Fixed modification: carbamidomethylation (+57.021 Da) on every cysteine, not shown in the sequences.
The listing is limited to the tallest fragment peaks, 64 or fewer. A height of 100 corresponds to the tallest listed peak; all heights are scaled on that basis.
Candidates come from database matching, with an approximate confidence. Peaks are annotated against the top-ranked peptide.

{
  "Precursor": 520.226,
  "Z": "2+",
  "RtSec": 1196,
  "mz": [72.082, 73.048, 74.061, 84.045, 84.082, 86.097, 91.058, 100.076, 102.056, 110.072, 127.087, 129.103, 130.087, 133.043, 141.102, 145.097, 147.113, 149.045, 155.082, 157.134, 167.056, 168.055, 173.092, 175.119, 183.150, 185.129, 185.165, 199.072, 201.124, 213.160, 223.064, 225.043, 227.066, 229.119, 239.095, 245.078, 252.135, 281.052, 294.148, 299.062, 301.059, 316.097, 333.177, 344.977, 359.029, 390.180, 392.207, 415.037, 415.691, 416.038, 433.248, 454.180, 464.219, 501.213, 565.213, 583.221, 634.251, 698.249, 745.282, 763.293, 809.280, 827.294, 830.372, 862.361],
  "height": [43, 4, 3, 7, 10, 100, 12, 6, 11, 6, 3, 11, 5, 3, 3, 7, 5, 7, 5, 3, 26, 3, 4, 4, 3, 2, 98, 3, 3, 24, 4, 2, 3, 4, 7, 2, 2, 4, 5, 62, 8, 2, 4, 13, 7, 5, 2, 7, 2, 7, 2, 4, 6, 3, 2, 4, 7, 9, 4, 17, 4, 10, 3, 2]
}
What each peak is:
- imm(V), 72.082
- imm(E-H2O), 84.045
- imm(K-NH3), 84.082
- imm(L/I), 86.097
- imm(E), 102.056
- y1-H2O, 129.103
- y1-NH3, 130.087
- imm(C(cam)), 133.043
- y1, 147.113
- a2, 185.165
- VE-CO internal, 201.124
- b2, 213.160
- ED-H2O internal, 227.066
- VE internal, 229.119
- ED internal, 245.078
- y2, 294.148
- y3-CH4SO, 390.180
- y3, 454.180
- y4-H2O, 565.213
- y4, 583.221
- y5-CH4SO, 634.251
- y5, 698.249
- y6-CH4SO, 763.293
- y6-H2O, 809.280
- y6, 827.294
- y7-CH4SO, 862.361
First choice: LVEDECM(ox)K
Confidence in the match: firm
Other possibilities: none
Elemental formula: C41H70N10O17S2; Calculated monoisotopic mass: 1038.4362 Da; From protein: Thioredoxin domain-containing protein 17 (TXNDC17, A0A671TLT8)

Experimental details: Species: Sparus aurata. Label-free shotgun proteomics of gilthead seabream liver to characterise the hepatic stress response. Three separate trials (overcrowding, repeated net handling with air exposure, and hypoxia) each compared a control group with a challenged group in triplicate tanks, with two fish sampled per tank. Conditions of this sample: material: liver; trial: net handling; time: 45 days. The peptides result from digestion with trypsin. Spectrometer: Q Exactive.